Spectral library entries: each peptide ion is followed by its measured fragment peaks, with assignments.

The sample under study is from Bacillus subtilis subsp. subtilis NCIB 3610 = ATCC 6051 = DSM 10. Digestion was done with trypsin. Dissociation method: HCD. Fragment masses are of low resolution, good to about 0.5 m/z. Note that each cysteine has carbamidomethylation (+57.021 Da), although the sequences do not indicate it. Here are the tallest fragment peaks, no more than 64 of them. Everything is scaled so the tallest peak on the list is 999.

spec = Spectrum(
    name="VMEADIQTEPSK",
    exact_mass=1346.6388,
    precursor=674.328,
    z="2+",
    mz=[203.13,204.15,212.11,218.10,223.11,224.74,229.14,231.05,233.00,234.17,251.11,261.03,290.10,291.14,300.14,312.07,313.25,316.22,331.19,332.14,345.15,356.99,358.19,360.12,361.06,388.22,401.18,412.24,416.18,430.21,442.14,443.09,446.16,458.22,460.37,491.74,501.13,508.78,510.36,511.27,517.18,529.02,546.18,561.25,573.30,609.19,630.56,631.24,640.02,657.14,658.10,689.12,729.82,794.27,802.34,803.40,804.50,851.77,878.60,887.39,918.20,988.40,989.36,1118.61],
    h=[629,165,70,88,999,68,83,205,87,78,329,118,280,131,94,66,79,113,513,245,243,69,70,90,79,88,78,73,84,122,95,67,74,91,66,83,96,90,69,69,72,125,67,181,231,220,118,182,69,186,85,101,130,187,92,86,81,208,74,429,151,70,238,259],
    ann=["a2","","","","","","","b2","","","","","","","","","y3-H2O","","y3","","y6 2+","","","b3","","","","","","","y4-H2O","","","","y4","","","","","","","","b5","y5","","","","","","","","y6","","","y7","","","","","","","y9","",""]
)
Reliability: near certain, 99%